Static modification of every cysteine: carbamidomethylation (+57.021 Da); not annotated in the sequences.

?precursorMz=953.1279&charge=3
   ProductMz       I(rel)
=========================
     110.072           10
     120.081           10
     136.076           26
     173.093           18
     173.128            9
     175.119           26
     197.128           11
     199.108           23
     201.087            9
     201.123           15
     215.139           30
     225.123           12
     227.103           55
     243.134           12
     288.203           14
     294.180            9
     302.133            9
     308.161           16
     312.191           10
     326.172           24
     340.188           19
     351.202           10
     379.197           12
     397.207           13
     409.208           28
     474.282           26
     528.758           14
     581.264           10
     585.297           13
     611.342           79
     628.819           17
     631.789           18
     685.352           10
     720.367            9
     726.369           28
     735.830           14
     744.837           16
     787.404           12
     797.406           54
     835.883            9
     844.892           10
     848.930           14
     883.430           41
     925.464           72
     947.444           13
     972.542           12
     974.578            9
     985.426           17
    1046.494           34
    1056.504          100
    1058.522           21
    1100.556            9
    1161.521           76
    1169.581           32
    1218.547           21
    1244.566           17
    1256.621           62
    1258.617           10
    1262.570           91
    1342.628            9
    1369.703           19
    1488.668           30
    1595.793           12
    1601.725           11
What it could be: {"VTFRDTYYDTPELSLMQADHWLR": 0.99}
Monoisotopic mass: 2856.3541 Da
Cleavages seen: 17 of 22
Source protein: Thiamine-triphosphatase (THTPA, Q9BU02)
Organism: Homo sapiens
Neutral mass: 2856.362 Da
Ions assigned:
imm H 110.072
imm F 120.081
imm Y 136.076
a2 173.128
y1 175.119
int(TP) 199.108
b2 201.123
int(EL-CO) 215.139
int(EL-H2O) 225.123
int(PE) 227.103
int(EL) 243.134
y2 288.203
int(PEL) 340.188
y3 474.282
y8(2+) 528.758
b9(2+) 581.264
y9(2+) 585.297
y4 611.342
y10(2+) 628.819
b10(2+) 631.789
y11(2+) 685.352
b6 720.367
y5 726.369
b12-H2O(2+) 735.830
b12(2+) 744.837
y6 797.406
b14-H2O(2+) 835.883
b14(2+) 844.892
y14(2+) 848.930
b7 883.430
y7 925.464
p-NH3(3+) 947.444
b8 1046.494
y8 1056.504
b9 1161.521
y9 1169.581
b10-H2O 1244.566
y10 1256.621
b10 1262.570
y11 1369.703
b12 1488.668
y13 1595.793

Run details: Organism(s): Homo sapiens. The digestion used trypsin. Fragmentation type: HCD.